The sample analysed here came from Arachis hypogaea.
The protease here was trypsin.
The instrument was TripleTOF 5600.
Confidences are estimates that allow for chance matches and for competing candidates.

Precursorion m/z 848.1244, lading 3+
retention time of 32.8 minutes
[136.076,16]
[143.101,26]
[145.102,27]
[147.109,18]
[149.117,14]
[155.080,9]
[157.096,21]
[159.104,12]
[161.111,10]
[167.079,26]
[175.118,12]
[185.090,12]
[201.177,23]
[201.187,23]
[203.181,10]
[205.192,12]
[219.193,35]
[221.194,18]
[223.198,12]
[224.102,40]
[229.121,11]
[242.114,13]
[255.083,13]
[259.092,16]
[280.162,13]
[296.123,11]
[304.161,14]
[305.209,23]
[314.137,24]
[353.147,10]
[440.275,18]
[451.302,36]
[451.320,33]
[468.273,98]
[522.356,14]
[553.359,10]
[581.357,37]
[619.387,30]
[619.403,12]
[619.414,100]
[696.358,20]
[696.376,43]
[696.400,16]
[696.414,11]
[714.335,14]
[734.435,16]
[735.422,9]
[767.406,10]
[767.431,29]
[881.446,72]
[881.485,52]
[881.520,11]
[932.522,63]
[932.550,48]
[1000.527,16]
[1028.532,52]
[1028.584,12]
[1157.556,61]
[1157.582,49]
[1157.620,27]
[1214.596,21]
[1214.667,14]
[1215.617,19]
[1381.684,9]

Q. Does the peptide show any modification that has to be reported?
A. Yes, the following: an iTRAQ 8-plex tag on the N-terminus and an iTRAQ 8-plex tag on K18.

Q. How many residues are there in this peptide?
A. 18 amino acid residues.

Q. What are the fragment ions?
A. {"136.076": "imm(Y)", "224.102": "internal GPS-H2O", "242.114": "internal GPS", "440.275": "a1", "451.320": "y1", "468.273": "b1", "522.356": "y2", "553.359": "a2", "581.357": "b2", "619.403": "y3", "696.376": "b3", "734.435": "y4", "767.431": "b4", "932.522": "y6", "1028.532": "b6", "1157.582": "b7", "1214.596": "b8", "1381.684": "b10-NH3"}

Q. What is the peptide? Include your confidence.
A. (+304.21)-YIDANFEGPSLVPTDPAK(+304.21), probability 99%

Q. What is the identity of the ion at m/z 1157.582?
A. Ion b7 is the peak at m/z 1157.582: the first 7 residues (YIDANFE), charge 1+.